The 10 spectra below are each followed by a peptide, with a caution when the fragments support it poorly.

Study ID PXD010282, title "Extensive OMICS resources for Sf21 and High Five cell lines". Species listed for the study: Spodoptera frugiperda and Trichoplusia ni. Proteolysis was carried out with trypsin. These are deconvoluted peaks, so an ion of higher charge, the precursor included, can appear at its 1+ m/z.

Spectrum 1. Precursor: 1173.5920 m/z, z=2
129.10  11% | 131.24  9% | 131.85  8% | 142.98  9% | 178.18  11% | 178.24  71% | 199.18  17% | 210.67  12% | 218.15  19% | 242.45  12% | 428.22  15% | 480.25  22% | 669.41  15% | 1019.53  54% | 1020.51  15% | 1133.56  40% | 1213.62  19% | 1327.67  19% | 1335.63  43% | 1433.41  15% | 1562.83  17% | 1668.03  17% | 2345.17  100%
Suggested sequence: LIGDAAKN(deam)QVAMNPNNTIFDAK [0.50]; LIGDAAKNQ(deam)VAMNPNNTIFDAK [0.10]; none of these [0.40]
Annotated peaks, assuming the first: 129.10 [y1-H2O], 199.18 [a2], 218.15 [y2], 480.25 [y4], 1019.53 [y9], 1133.56 [y10], 1213.62 [b12], 1327.67 [b13], 1335.63 [y12]

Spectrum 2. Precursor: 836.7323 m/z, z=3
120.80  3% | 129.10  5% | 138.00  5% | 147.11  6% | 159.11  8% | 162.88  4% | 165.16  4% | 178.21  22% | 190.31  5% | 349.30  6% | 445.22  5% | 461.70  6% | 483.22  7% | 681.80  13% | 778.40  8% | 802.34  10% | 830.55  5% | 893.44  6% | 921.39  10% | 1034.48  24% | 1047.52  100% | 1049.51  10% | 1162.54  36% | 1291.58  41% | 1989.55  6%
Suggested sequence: SVEMHHEALQEAVPGDN(deam)VGFNVK [0.60]; SVEMHHEALQEAVPGDNVGFN(deam)VK [0.25]; none of these [0.15]
Annotated peaks, assuming the first: 129.10 [y1-H2O], 147.11 [y1], 159.11 [a2], 681.80 [b12 2+], 778.40 [y7], 893.44 [y8], 921.39 [b8], 1034.48 [b9], 1047.52 [y10], 1162.54 [b10], 1291.58 [b11]

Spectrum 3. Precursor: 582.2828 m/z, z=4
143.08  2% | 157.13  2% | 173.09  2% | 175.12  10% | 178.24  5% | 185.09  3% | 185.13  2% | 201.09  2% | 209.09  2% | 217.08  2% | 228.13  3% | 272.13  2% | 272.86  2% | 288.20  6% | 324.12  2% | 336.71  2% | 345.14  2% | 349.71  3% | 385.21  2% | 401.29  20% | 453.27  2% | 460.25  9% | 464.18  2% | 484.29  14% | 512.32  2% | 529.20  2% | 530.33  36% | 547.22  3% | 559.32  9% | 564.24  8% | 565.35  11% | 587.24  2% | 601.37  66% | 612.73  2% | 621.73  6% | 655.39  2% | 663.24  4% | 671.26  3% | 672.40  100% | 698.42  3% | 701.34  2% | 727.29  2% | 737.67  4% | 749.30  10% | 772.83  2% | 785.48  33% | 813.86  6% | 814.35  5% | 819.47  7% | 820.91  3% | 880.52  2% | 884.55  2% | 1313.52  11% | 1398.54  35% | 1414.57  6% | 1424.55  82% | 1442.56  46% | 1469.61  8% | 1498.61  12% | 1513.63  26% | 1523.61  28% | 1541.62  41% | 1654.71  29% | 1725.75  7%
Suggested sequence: VQDDEVGDGTTSVTVLAAELLR, carrying a calcium ion in place of two protons (+37.947 Da) at an undetermined site [0.90]
Annotated peaks: 143.08 [internal AA], 157.13 [internal LA-CO], 173.09 [internal AE-CO], 175.12 [y1], 185.13 [internal LA], 201.09 [internal AE], 228.13 [b2], 272.13 [internal AAE], 288.20 [y2], 336.71 [y6 2+], 385.21 [internal LAAE], 401.29 [y3], 484.29 [y9-H2O 2+], 512.32 [y4-H2O], 530.33 [y4], 601.37 [y5], 672.40 [y6], 785.48 [y7], 820.91 [y16 2+], 884.55 [y8], 1414.57 [a14], 1424.55 [b14-H2O], 1442.56 [b14], 1513.63 [a15], 1523.61 [b15-H2O], 1541.62 [b15], 1654.71 [b16], 1725.75 [b17]

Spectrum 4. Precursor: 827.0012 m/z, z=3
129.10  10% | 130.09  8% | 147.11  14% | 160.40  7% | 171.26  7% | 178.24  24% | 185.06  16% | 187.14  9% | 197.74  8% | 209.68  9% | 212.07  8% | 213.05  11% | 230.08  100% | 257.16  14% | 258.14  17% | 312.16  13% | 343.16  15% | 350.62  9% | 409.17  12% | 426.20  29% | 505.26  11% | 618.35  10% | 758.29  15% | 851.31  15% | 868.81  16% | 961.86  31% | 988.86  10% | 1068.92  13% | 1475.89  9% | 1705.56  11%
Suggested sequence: DNLTLWTSDMQGDGESGETEQK plus a calcium ion in place of two protons (+37.947 Da), site not determined [0.40]; none of these [0.60]
Annotated peaks: 129.10 [y1-H2O], 130.09 [y1-NH3], 147.11 [y1], 212.07 [b2-H2O], 213.05 [b2-NH3], 230.08 [b2], 257.16 [y2-H2O], 258.14 [y2-NH3], 343.16 [b3], 426.20 [b4-H2O], 505.26 [y4], 868.81 [y16 2+], 961.86 [y17 2+], 1068.92 [y19 2+]

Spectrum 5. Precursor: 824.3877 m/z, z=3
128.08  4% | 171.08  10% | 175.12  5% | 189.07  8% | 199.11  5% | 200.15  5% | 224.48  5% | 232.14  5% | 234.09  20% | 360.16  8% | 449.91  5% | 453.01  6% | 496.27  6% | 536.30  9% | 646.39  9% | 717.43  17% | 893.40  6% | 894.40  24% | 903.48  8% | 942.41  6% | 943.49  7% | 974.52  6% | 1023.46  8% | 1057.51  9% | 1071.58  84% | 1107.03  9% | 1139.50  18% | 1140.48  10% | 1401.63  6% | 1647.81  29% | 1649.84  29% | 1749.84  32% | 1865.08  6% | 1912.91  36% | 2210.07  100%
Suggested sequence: C(cam)TPTVYPAEPFDPAADAETLRK plus a sodium ion in place of a proton (+21.982 Da), site not determined [0.40]; none of these [0.60]
Annotated peaks: 199.11 [internal TP], 234.09 [a2], 360.16 [internal PFD], 536.30 [y10 2+], 646.39 [y5], 717.43 [y6], 903.48 [y8], 974.52 [y9], 1071.58 [y10], 1749.84 [y16], 1912.91 [y17], 2210.07 [y20]

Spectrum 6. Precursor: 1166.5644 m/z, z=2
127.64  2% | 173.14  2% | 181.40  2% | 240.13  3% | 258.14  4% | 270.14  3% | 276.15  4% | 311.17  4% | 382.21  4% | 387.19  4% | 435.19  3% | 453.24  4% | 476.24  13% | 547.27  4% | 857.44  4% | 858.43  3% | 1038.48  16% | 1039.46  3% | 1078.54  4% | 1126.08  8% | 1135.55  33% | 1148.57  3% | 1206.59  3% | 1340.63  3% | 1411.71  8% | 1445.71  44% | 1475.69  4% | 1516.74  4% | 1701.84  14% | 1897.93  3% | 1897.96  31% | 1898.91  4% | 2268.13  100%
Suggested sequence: unidentified

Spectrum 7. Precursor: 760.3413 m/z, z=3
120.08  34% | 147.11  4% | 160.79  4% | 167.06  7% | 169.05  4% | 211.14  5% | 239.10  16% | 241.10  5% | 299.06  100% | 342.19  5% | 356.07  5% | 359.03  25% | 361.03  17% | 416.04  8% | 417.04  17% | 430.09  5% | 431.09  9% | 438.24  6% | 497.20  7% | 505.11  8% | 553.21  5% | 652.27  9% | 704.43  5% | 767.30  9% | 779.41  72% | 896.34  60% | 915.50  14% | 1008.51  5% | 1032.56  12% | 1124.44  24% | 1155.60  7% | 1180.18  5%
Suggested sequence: N(deam)GHNEVDEPMFTQPLMYQK [0.80]; NGHN(deam)EVDEPMFTQPLMYQK [0.15]
Annotated peaks, assuming the first: 120.08 [imm. F], 147.11 [y1], 211.14 [internal PL], 342.19 [internal PLM], 438.24 [y3], 497.20 [b9 2+], 553.21 [b5], 652.27 [b6], 767.30 [b7], 779.41 [y6], 896.34 [b8], 1008.51 [y8], 1124.44 [b10], 1155.60 [y9]

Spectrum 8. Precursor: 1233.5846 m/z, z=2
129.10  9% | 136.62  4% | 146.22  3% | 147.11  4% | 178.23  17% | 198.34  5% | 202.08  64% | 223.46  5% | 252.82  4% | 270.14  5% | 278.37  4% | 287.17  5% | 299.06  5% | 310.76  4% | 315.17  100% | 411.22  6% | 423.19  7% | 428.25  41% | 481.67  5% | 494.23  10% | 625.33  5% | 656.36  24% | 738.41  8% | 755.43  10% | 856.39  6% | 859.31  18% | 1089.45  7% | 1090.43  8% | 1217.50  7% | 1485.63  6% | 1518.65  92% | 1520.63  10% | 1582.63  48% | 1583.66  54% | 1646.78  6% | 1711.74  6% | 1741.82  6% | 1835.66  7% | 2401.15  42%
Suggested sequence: SNIILDVKPWDDETDMVAM(ox)EK via the M+1 peak [0.98]
Molecular formula: C106H169N25O38S2
Intensity explained: 64%
Cleavages seen: 10 of 20
Annotated peaks: 129.10 [y1-H2O], 147.11 [y1], 202.08 [b2], 287.17 [a3], 315.17 [b3], 411.22 [b4-NH3], 423.19 [y3], 428.25 [b4], 494.23 [y4], 656.36 [b6], 738.41 [b7-NH3], 755.43 [b7], 1518.65 [y13-CH4SO], 1582.63 [y13], 1741.82 [b15]

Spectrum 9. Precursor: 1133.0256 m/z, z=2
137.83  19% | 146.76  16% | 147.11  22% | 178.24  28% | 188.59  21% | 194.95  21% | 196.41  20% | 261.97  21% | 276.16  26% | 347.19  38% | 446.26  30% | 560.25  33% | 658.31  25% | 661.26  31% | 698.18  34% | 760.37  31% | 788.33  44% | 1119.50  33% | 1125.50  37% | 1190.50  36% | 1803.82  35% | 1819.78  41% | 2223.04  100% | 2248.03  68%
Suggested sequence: (carb)-ADRDEASPYAAMLAAQDVAEK [0.30]; none of these [0.70]
Annotated peaks: 147.11 [y1], 276.16 [y2], 347.19 [y3], 446.26 [y4], 560.25 [b10 2+], 760.37 [y7], 788.33 [b7], 1190.50 [b11], 1819.78 [b17]

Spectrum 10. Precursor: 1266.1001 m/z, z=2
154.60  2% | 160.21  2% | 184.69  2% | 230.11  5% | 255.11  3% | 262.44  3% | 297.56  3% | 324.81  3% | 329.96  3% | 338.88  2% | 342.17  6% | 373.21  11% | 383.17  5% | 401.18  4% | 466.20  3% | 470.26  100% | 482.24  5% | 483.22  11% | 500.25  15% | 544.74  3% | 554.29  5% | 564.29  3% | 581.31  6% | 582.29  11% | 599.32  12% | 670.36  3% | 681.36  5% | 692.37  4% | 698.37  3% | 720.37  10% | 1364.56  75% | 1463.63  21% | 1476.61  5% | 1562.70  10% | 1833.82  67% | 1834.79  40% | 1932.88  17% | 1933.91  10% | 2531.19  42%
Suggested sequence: GNTQVVVPFLTESYSSSQDPPEK + a sodium ion in place of a proton (+21.982 Da) (site open) [0.40]; none of these [0.60]
Annotated peaks: 230.11 [internal TQ], 255.11 [b3-H2O], 373.21 [y3], 383.17 [b4-H2O], 401.18 [b4], 470.26 [y4], 482.24 [b5-H2O], 483.22 [b5-NH3], 500.25 [b5], 581.31 [b6-H2O], 582.29 [b6-NH3], 599.32 [b6], 681.36 [b7-NH3], 698.37 [b7], 1476.61 [y13], 1833.82 [y16], 1932.88 [y17], 2531.19 [parent]